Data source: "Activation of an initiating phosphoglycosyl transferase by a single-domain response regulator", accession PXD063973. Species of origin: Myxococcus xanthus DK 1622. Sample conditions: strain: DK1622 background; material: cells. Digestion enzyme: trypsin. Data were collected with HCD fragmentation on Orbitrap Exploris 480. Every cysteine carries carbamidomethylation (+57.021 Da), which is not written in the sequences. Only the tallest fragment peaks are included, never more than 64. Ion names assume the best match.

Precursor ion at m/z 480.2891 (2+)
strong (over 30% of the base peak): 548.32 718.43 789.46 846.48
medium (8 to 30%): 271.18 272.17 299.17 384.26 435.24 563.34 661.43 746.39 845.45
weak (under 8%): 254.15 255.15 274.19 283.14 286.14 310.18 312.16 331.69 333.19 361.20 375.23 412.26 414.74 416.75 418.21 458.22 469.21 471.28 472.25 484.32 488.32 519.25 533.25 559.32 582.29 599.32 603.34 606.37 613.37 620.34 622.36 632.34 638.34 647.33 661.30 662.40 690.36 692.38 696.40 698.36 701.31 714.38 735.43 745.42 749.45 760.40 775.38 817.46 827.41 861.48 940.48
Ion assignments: 272.17 y_2; 435.24 y_3; 548.32 y_4; 718.43 y_6; 789.46 y_7; 846.48 y_8; 299.17 b_4; 412.26 b_5; 255.15 y_2-NH3; 418.21 y_3-NH3; 271.18 a_4; 384.26 a_5; 471.28 precursor-H2O++
ID: IGAGLIYPR 0.99
Modifications: none
Formula: C45H74N12O11
Precursor error: +3.8 ppm
Bonds covered: 7 of 8
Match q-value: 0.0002
Source protein: Bacterial lipid A biosynthesis acyltransferase (MXAN_7159, Q1CWF1)
Organism: Myxococcus xanthus
Order not shown by the fragments: P8-R9